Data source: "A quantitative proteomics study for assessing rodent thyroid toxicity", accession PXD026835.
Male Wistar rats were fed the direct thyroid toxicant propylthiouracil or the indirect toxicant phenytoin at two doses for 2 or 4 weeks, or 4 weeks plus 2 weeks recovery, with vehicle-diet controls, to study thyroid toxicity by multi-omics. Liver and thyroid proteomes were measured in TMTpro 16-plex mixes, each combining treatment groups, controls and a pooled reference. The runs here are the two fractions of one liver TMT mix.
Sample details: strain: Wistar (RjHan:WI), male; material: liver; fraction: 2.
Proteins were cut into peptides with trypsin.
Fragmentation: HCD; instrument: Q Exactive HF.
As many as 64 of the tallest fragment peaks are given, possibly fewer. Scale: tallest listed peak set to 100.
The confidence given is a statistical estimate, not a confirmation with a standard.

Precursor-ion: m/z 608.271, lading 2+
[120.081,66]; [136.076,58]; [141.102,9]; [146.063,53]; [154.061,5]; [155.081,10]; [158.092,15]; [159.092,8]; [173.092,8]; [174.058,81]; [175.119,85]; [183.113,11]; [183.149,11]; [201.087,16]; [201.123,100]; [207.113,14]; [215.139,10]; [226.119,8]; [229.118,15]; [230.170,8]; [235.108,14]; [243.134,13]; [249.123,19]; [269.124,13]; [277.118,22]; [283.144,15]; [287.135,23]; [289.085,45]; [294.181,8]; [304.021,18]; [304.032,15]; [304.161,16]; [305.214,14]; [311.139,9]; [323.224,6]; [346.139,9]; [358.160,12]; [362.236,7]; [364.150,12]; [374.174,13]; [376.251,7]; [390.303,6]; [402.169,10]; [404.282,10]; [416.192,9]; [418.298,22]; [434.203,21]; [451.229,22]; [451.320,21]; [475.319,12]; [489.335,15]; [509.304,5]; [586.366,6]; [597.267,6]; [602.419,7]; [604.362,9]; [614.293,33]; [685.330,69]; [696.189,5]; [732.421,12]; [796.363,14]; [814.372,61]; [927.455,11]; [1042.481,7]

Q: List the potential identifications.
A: [Acetyl]-MDIEAYFER (confident, 99%)

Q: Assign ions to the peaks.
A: 120.081 is Imm-F; 136.076 is Imm-Y; 146.063 is a1; 158.092 is y1-NH3; 173.092 is internal-EA-CO; 174.058 is b1; 175.119 is y1; 201.087 is internal-EA; 201.123 is internal-DI-CO; 207.113 is internal-AY-CO; 215.139 is internal-IE-CO; 229.118 is internal-DI; 235.108 is internal-AY; 243.134 is internal-IE; 249.123 is internal-FE-CO; 277.118 is internal-FE; 283.144 is internal-YF-CO; 287.135 is y2-NH3; 289.085 is b2; 304.161 is y2; 311.139 is internal-YF; 346.139 is internal-EAY-H2O; 358.160 is internal-DIE; 364.150 is internal-EAY; 374.174 is a3; 402.169 is b3; 434.203 is y3-NH3; 451.229 is y3; 597.267 is y4-NH3; 614.293 is y4; 685.330 is y5; 796.363 is y6-H2O; 814.372 is y6; 927.455 is y7; 1042.481 is y8

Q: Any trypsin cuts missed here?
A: No missed sites.

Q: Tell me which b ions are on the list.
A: b1, b2 and b3.

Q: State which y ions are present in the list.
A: y1, y2, y3, y4, y5, y6, y7 and y8.